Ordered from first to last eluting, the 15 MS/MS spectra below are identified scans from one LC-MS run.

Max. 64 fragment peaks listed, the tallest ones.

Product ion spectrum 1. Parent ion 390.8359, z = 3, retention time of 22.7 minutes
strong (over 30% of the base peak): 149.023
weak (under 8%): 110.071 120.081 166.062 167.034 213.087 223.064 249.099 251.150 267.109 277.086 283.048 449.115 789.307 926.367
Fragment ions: 926.367: y(7)+ | 110.071: immonium H | 789.307: y(6)+ | 277.086: y(2)-H2O+
Best candidate: MIHEVEHEM(ox)
Certainty: 90%
Theoretical neutral mass: 1169.4845 Da; Precursor mass error: +1.1 ppm

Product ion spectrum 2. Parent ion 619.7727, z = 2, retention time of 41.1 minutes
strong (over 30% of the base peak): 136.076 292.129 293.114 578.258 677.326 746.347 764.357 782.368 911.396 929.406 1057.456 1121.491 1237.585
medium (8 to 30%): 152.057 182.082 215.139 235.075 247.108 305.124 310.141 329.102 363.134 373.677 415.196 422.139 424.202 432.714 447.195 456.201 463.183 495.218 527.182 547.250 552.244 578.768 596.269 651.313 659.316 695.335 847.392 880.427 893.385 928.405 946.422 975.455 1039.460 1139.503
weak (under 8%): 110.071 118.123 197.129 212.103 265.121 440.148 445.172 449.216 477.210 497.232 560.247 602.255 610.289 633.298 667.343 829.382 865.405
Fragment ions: 677.326: b(6)-H2O+ | 764.357: b(7)-H2O+ | 929.406: b(8)+ | 911.396: b(8)-H2O+ | 136.076: immonium Y | 292.129: y(2)-H2O+ | 1057.456: b(9)+ | 578.258: b(5)-H2O+ | 293.114: y(2)-NH3+ | 782.368: b(7)+ | 695.335: b(6)+ | 182.082: y(1)+ | 596.269: b(5)+ | 215.139: a(2)+ | 310.141: y(2)+ | 1039.460: b(9)-H2O+ | 527.182: y(4)-NH3+ | 363.134: int(SM(ox)Q) | 456.201: b(8)-H2O++ | 235.075: int(SM(ox)) | 495.218: b(4)+ | 667.343: a(6)+ | 110.071: immonium H | 865.405: b(8)-CH4SO+ | 477.210: b(4)-H2O+ | 440.148: y(3)-NH3+
Best candidate: ELDHTVSM(ox)QY
Certainty: 99%
Theoretical neutral mass: 1237.5285 Da; Precursor mass error: +1.9 ppm

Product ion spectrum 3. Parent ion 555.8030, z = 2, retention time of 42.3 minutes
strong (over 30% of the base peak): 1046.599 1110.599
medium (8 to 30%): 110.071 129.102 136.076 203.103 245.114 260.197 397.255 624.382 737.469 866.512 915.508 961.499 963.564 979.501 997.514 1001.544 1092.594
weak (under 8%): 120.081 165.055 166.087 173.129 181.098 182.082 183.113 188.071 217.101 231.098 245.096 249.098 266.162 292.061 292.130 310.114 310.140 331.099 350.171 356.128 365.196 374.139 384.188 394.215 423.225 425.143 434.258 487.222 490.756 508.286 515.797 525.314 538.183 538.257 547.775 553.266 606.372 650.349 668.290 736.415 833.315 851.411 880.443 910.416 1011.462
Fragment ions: 1110.599: prec+ | 915.508: b(8)-CH4SO+ | 963.564: y(8)+ | 979.501: b(8)+ | 260.197: y(2)+ | 110.071: immonium H | 866.512: y(7)+ | 397.255: y(3)+ | 961.499: b(8)-H2O+ | 624.382: y(5)+ | 737.469: y(6)+ | 374.139: b(3)+ | 245.096: b(2)+ | 181.098: b(2)-CH4SO+ | 487.222: b(4)+ | 310.140: b(3)-CH4SO+ | 217.101: a(2)+ | 508.286: y(4)-NH3+ | 851.411: b(7)+ | 525.314: y(4)+ | 356.128: b(3)-H2O+ | 423.225: b(4)-CH4SO+ | 650.349: b(6)-CH4SO+ | 365.196: int(VQH)
Best candidate: M(ox)PELVQHKL
Certainty: 99%
Theoretical neutral mass: 1109.5903 Da; Precursor mass error: +1.0 ppm

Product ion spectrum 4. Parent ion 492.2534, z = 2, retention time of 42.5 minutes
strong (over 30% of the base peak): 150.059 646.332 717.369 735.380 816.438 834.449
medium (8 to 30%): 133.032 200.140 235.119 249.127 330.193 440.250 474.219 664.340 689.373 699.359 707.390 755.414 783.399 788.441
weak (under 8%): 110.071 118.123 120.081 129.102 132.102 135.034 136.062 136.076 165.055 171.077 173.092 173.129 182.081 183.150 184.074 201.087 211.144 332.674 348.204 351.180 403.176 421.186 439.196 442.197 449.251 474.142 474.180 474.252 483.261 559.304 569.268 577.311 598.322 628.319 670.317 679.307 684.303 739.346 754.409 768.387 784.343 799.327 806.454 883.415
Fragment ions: 735.380: b(7)+ | 646.332: b(6)-H2O+ | 717.369: b(7)-H2O+ | 834.449: b(8)+ | 150.059: y(1)+ | 816.438: b(8)-H2O+ | 664.340: b(6)+ | 249.127: y(2)+ | 235.119: b(2)+ | 330.193: b(3)-H2O+ | 440.250: int(PLTQ) | 806.454: a(8)+ | 577.311: b(5)+ | 110.071: immonium H | 598.322: int(PLTQSA) | 183.150: int(PL-CO) | 332.674: b(6)++ | 559.304: b(5)-H2O+ | 211.144: int(PL) | 449.251: b(4)+ | 348.204: b(3)+
Best candidate: HPLTQSAVM
Certainty: 99%
Theoretical neutral mass: 982.4906 Da; Precursor mass error: +1.7 ppm

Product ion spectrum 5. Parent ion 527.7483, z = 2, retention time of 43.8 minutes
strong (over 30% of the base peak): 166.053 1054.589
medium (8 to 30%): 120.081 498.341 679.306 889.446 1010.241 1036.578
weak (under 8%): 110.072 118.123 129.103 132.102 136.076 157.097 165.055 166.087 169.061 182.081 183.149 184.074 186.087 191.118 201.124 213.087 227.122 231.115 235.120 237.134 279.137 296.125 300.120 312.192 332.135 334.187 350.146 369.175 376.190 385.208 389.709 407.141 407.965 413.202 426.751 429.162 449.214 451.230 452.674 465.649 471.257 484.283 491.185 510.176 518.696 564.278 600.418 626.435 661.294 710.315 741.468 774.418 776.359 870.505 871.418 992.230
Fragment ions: 166.053: y(1)+ | 889.446: b(8)+ | 679.306: b(6)+ | 564.278: int(PHVTE) | 376.190: y(3)+ | 661.294: b(6)-H2O+ | 776.359: b(7)+ | 334.187: int(PHV) | 449.214: b(4)+ | 332.135: b(3)-H2O+ | 350.146: b(3)+ | 110.072: immonium H | 279.137: y(2)+ | 312.192: y(3)-CH4SO+ | 213.087: b(2)+
Best candidate: DPHVTEPLM(ox)
Certainty: 99%
Theoretical neutral mass: 1053.4801 Da; Precursor mass error: +1.8 ppm
Another precursor seems to contribute: SPEDKPIRL [z=2] - 132.102: y(1)+ | 429.162: b(4)+ | 498.341: y(4)+ | 626.435: y(5)+ | 870.505: y(7)+

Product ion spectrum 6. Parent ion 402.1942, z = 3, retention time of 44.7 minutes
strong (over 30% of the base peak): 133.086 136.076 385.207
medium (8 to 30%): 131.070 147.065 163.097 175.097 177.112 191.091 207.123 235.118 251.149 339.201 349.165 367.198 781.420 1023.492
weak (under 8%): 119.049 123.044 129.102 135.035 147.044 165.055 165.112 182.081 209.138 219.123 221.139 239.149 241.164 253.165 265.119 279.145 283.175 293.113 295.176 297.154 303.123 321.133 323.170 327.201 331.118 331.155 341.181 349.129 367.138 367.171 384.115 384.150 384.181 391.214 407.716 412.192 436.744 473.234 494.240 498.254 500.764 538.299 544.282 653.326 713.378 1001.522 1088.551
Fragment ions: 136.076: immonium Y | 1023.492: b(8)+ | 781.420: y(6)+ | 265.119: a(2)+ | 653.326: y(5)+ | 182.081: y(1)+ | 293.113: b(2)+ | 391.214: y(6)++ | 538.299: y(4)+ | 412.192: b(6)++
Best candidate: YEMKDRVTY
Certainty: 99%
Theoretical neutral mass: 1203.5594 Da; Precursor mass error: +1.1 ppm

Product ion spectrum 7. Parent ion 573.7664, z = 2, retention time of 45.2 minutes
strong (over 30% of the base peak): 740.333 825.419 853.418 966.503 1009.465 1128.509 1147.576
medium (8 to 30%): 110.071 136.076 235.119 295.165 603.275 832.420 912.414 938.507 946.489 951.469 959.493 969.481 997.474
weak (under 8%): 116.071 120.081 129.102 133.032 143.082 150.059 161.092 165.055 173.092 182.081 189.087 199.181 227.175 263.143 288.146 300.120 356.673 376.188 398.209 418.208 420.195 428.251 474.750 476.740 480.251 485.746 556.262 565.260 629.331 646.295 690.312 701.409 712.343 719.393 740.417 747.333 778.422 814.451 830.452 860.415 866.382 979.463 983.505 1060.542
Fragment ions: 1009.465: y(9)+ | 110.071: immonium H | 235.119: b(2)+ | 136.076: immonium Y | 969.481: a(9)+ | 997.474: b(9)+ | 912.414: y(8)+ | 979.463: b(9)-H2O+ | 150.059: y(1)+ | 866.382: b(8)-H2O+ | 288.146: b(3)-H2O+ | 646.295: b(6)-H2O+ | 263.143: y(2)+
Best candidate: HPADKDYGLM
Certainty: 90%
Theoretical neutral mass: 1145.5175 Da; Precursor mass error: +0.6 ppm
Another precursor seems to contribute: STEERHLLY [z=2] - 182.081: y(1)+ | 189.087: b(2)+ | 295.165: y(2)+ | 603.275: b(5)+ | 701.409: y(5)+ | 740.333: b(6)+ | 830.452: y(6)+ | 853.418: b(7)+ | 959.493: y(7)+ | 966.503: b(8)+ | 1060.542: y(8)+

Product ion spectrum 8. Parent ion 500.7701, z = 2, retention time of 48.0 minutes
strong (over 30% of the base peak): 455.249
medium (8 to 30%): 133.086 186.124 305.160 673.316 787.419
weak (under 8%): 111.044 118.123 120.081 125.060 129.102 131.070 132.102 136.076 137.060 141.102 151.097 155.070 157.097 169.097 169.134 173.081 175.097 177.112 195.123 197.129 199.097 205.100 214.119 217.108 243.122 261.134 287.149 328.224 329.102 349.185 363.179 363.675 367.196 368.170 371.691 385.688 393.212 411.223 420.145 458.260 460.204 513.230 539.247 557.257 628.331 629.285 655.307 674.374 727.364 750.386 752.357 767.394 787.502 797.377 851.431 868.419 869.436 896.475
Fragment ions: 787.419: y(7)+ | 186.124: a(2)+ | 673.316: b(6)+ | 869.436: b(8)+ | 132.102: y(1)+ | 385.688: b(7)++ | 214.119: b(2)+ | 752.357: b(7)-H2O+ | 460.204: int(DKDT) | 851.431: b(8)-H2O+ | 328.224: y(3)+ | 655.307: b(6)-H2O+
Best candidate: NVDKDTPVL
Certainty: 95%
Theoretical neutral mass: 999.5237 Da; Precursor mass error: +2.0 ppm

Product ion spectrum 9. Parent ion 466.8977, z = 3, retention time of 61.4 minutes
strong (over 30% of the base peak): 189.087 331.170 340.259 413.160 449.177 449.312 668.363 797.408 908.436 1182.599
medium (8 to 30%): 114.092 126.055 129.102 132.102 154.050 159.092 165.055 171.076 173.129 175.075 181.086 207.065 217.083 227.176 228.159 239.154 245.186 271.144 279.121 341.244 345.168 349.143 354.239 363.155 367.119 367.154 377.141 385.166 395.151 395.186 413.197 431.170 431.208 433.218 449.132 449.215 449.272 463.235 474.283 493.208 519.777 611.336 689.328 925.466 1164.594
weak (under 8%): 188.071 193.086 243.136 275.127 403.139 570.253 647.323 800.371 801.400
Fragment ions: 1182.599: y(10)+ | 189.087: a(2)+ | 908.436: y(7)-NH3+ | 797.408: y(6)+ | 668.363: y(5)+ | 1164.594: y(10)-H2O+ | 925.466: y(7)+ | 217.083: b(2)+ | 519.777: y(8)++ | 611.336: y(4)+ | 474.283: y(3)+ | 159.092: immonium W | 463.235: y(7)++ | 647.323: y(11)-H2O++
Best candidate: SEGSLQEGHRLW
Certainty: 99%
Theoretical neutral mass: 1397.6688 Da; Precursor mass error: +1.8 ppm

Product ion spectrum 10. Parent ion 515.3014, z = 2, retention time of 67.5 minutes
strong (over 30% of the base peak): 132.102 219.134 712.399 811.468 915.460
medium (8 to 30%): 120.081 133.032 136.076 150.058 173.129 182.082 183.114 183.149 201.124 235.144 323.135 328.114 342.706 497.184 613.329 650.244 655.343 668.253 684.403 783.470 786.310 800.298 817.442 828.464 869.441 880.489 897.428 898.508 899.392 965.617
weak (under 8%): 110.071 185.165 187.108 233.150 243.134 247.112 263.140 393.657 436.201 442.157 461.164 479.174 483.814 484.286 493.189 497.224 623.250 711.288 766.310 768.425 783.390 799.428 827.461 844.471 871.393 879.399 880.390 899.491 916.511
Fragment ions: 811.468: b(7)+ | 712.399: b(6)+ | 219.134: y(2)+ | 132.102: y(1)+ | 783.470: a(7)+ | 898.508: b(8)+ | 817.442: y(7)+ | 684.403: y(6)-H2O+ | 201.124: y(2)-H2O+ | 880.489: b(8)-H2O+ | 342.706: y(6)-H2O++ | 613.329: b(5)+ | 185.165: a(2)+ | 899.491: y(8)-NH3+ | 799.428: y(7)-H2O+ | 916.511: y(8)+ | 187.108: int(VS) | 484.286: b(4)+
Best candidate: LVDREVVSL
Certainty: 99%
Theoretical neutral mass: 1028.5866 Da; Precursor mass error: +1.6 ppm

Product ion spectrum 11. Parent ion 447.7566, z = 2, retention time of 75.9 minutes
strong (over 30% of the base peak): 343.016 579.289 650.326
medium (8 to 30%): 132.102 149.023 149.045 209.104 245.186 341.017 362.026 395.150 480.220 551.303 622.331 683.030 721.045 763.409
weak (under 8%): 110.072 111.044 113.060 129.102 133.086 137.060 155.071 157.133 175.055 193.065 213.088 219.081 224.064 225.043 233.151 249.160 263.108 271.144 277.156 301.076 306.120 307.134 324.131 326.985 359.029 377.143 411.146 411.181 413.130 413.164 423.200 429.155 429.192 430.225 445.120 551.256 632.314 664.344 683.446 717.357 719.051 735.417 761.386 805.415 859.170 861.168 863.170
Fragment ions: 650.326: b(7)+ | 579.289: b(6)+ | 480.220: b(5)+ | 622.331: a(7)+ | 763.409: b(8)+ | 132.102: y(1)+ | 245.186: y(2)+ | 209.104: b(2)+ | 324.131: b(3)+ | 423.200: b(4)+ | 735.417: a(8)+ | 306.120: b(3)-H2O+ | 632.314: b(7)-H2O+ | 110.072: immonium H
Best candidate: HADVGVALL
Certainty: 99%
Theoretical neutral mass: 893.4971 Da; Precursor mass error: +1.8 ppm

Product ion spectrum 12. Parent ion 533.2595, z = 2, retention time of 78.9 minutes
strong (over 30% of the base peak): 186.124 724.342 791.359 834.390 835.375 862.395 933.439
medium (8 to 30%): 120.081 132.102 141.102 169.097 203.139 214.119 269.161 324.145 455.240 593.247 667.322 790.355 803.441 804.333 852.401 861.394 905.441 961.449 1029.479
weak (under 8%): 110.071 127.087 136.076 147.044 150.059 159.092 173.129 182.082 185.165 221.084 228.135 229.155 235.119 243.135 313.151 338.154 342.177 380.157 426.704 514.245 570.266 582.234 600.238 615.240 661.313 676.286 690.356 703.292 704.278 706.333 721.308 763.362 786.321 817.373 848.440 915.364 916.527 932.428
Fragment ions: 835.375: y(7)-NH3+ | 186.124: a(2)+ | 724.342: y(6)+ | 834.390: y(7)-H2O+ | 132.102: y(1)+ | 667.322: y(5)+ | 455.240: y(3)+ | 269.161: y(2)+ | 214.119: b(2)+ | 852.401: y(7)+ | 342.177: b(3)+ | 110.071: immonium H | 706.333: y(6)-H2O+ | 570.266: y(4)+ | 426.704: y(7)++ | 159.092: immonium W
Best candidate: NVQGPDWHL
Certainty: 99%
Theoretical neutral mass: 1064.5039 Da; Precursor mass error: +0.5 ppm
Another precursor seems to contribute: RPMEFEAAL [z=2] - 203.139: y(2)+ | 514.245: b(4)+ | 661.313: b(5)+ | 790.355: b(6)+ | 861.394: b(7)+ | 932.428: b(8)+

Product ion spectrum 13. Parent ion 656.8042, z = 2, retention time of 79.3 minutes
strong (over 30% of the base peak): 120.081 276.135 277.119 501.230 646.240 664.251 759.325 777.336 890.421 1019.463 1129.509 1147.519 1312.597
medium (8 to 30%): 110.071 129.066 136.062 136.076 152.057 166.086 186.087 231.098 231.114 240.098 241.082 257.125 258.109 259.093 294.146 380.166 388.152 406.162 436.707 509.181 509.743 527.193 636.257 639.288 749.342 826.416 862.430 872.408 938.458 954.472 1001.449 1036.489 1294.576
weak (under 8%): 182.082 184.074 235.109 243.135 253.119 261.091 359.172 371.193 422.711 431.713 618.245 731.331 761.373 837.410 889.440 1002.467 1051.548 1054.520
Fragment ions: 1019.463: b(8)+ | 890.421: b(7)+ | 777.336: b(6)+ | 759.325: b(6)-H2O+ | 1147.519: b(9)+ | 1312.597: prec+ | 1129.509: b(9)-H2O+ | 276.135: y(2)-H2O+ | 120.081: immonium F | 277.119: y(2)-NH3+ | 646.240: b(5)-H2O+ | 664.251: b(5)+ | 501.230: b(8)-H2O++ | 872.408: b(7)-H2O+ | 166.086: y(1)+ | 1001.449: b(8)-H2O+ | 240.098: int(EQ-H2O) | 749.342: a(6)+ | 406.162: y(3)-NH3+ | 436.707: b(7)-H2O++ | 259.093: b(2)+ | 241.082: b(2)-H2O+ | 509.181: b(4)-H2O+ | 231.098: a(2)+ | 527.193: b(4)+ | 862.430: a(7)+ | 636.257: a(5)+ | 380.166: b(6)-H2O++ | 258.109: int(EQ) | 294.146: y(2)+ | 110.071: immonium H | 371.193: int(LEQ) | 261.091: int(EM) | 243.135: int(LE) | 1054.520: y(8)+
Best candidate: EEMHHLLEQF
Certainty: 99%
Theoretical neutral mass: 1311.5918 Da; Precursor mass error: +1.6 ppm

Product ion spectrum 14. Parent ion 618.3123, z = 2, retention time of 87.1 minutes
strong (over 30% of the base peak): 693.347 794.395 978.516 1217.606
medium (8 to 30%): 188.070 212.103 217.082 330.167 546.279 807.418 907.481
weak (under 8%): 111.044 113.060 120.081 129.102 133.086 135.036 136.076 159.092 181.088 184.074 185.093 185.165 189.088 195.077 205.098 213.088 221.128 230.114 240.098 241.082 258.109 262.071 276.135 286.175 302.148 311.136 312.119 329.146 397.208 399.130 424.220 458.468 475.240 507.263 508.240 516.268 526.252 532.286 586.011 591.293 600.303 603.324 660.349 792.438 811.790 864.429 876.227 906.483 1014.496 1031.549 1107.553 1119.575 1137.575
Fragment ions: 794.395: y(6)+ | 978.516: y(8)+ | 693.347: y(5)+ | 907.481: y(7)+ | 546.279: y(4)+ | 240.098: b(2)-H2O+ | 526.252: b(5)-NH3+ | 329.146: b(3)+ | 258.109: b(2)+ | 1107.553: y(9)+ | 516.268: b(9)++ | 311.136: b(3)-H2O+ | 205.098: y(1)+ | 230.114: a(2)+ | 1014.496: b(9)-NH3+ | 159.092: immonium W | 424.220: b(4)-H2O+ | 241.082: b(2)-NH3+ | 312.119: b(3)-NH3+ | 475.240: y(3)+ | 120.081: immonium F | 507.263: b(9)-H2O++ | 286.175: int(ALT)
Best candidate: QEALTFARNW
Certainty: 99%
Theoretical neutral mass: 1234.6095 Da; Precursor mass error: +0.5 ppm
Another precursor seems to contribute: SELVFGAKQAW [z=2] - 217.082: b(2)+ | 276.135: y(2)+ | 330.167: b(3)+ | 532.286: y(4)+ | 603.324: y(5)+ | 660.349: y(6)+ | 807.418: y(7)+ | 906.483: y(8)+ | 1031.549: b(10)+

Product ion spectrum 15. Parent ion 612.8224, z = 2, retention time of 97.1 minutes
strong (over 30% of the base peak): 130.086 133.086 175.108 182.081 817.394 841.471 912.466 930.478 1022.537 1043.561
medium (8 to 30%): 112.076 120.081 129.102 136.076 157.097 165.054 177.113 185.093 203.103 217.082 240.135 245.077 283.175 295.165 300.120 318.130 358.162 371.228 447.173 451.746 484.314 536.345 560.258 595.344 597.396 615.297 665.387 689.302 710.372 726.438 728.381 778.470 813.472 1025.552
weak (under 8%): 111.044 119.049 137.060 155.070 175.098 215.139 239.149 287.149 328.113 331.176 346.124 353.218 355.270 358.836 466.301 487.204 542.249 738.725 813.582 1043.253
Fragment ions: 930.478: b(8)+ | 1022.537: y(8)+ | 182.081: y(1)+ | 175.108: a(2)+ | 817.394: b(7)+ | 912.466: b(8)-H2O+ | 1043.561: b(9)+ | 136.076: immonium Y | 484.314: int(LEKL) | 665.387: y(5)+ | 295.165: y(2)+ | 245.077: int(DE) | 778.470: y(6)+ | 536.345: y(4)+ | 203.103: b(2)+ | 689.302: b(6)+ | 358.162: int(DEL) | 371.228: int(LEK) | 185.093: b(2)-H2O+ | 1025.552: b(9)-H2O+ | 447.173: b(4)+ | 300.120: b(3)-H2O+ | 560.258: b(5)+ | 318.130: b(3)+ | 217.082: int(TD) | 487.204: int(DELE) | 353.218: int(LEK-H2O) | 542.249: b(5)-H2O+ | 346.124: int(TDE) | 355.270: int(KLL) | 328.113: int(TDE-H2O)
Best candidate: TTDELEKLLY
Certainty: 99%
Theoretical neutral mass: 1223.6285 Da; Precursor mass error: +1.4 ppm

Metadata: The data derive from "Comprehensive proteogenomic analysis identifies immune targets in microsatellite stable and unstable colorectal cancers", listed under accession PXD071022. The sample analysed here came from Homo sapiens. Experimental condition: material: primary tumor tissue (rectum); clinical group: rectum adenocarcinoma; extract: HLA class I peptides (W6/32 immunoprecipitation). No enzymatic digestion preceded the measurement of these peptides. The instrument was Orbitrap Ascend.